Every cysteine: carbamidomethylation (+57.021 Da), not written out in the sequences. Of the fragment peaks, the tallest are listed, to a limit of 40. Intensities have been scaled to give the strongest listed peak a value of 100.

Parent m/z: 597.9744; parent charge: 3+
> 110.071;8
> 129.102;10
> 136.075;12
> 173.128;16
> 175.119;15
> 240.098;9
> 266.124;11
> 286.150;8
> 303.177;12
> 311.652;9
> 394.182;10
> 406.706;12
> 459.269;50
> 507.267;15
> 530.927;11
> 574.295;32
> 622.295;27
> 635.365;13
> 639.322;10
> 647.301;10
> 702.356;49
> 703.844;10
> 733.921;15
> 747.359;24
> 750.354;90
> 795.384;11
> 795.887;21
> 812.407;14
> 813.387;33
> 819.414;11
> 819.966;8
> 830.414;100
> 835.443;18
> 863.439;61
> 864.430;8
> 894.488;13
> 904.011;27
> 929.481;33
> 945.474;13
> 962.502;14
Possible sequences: {"HQQLDQLVQQDGVQR": "99%"}
Calculated mass: 1790.9024 Da
Mass error: -0.6 ppm
Neutral mass: 1790.901 Da
Residues whose order the peaks leave open: H1-Q2, G12-V13
Assignments: y7 830.414, b6 750.354, b7 863.439, y4 459.269, y6 702.356, y7-NH3 813.387, y8 929.481, y5 574.295, b5 622.295, a7 835.443, b4 507.267, y1 175.119, y7-H2O 812.407, b8 962.502, b8-NH3 945.474, y7-H2O++ 406.706, y2 303.177, y14-NH3++ 819.414, b2 266.124, b3 394.182, b5++ 311.652, imm. H 110.071, y2-NH3 286.150

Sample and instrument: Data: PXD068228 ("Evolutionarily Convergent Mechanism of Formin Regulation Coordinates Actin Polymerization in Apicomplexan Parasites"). Taxonomy: Toxoplasma gondii ME49. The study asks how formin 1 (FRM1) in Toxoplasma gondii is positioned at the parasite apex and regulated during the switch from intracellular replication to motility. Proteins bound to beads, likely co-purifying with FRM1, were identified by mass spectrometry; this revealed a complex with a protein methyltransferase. Experimental condition: strain: ME49; extract: in-gel tryptic digest. Cleavage enzyme: trypsin. Acquired on Orbitrap Eclipse.